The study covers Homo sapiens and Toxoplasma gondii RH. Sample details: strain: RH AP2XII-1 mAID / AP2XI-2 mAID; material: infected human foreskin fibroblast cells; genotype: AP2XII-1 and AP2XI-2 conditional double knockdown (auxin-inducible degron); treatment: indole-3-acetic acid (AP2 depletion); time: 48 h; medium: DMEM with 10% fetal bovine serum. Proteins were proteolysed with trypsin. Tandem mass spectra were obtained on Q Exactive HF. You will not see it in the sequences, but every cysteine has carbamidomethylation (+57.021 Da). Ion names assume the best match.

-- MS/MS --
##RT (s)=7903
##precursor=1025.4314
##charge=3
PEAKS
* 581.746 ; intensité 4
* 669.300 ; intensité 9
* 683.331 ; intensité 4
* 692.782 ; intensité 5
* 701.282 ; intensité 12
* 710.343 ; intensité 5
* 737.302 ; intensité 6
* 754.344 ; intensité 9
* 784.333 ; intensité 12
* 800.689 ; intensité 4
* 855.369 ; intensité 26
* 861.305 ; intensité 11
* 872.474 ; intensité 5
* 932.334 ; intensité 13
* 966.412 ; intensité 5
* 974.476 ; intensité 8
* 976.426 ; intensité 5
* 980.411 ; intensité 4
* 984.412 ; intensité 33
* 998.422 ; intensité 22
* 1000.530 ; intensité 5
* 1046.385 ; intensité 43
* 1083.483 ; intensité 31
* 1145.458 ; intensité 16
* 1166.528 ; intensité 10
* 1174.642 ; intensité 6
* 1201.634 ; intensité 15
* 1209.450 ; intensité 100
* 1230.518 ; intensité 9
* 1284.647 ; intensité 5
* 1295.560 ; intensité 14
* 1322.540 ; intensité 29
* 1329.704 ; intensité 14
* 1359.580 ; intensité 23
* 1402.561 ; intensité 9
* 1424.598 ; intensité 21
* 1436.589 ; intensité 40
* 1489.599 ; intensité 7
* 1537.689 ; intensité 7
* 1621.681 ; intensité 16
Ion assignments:
ion	m/z
y8	984.412
y9	1083.483
y7	855.369
b10	998.422
y12-CH4SO	1424.598
b11	1145.458
y11-CH4SO	1295.560
y6	784.333
y5	669.300
b8	754.344
y10	1230.518
b13	1402.561
y13-CH4SO	1537.689
b14++	737.302
b13-H2O++	692.782
y8-H2O	966.412
b10-H2O	980.411
Suggested sequence: EGGRPAADEDM[Oxidation]QEALEEM[Oxidation]VEADEMYAR - 0.90
Molecular formula: C123H192N34O52S3
Error: +4.4 ppm
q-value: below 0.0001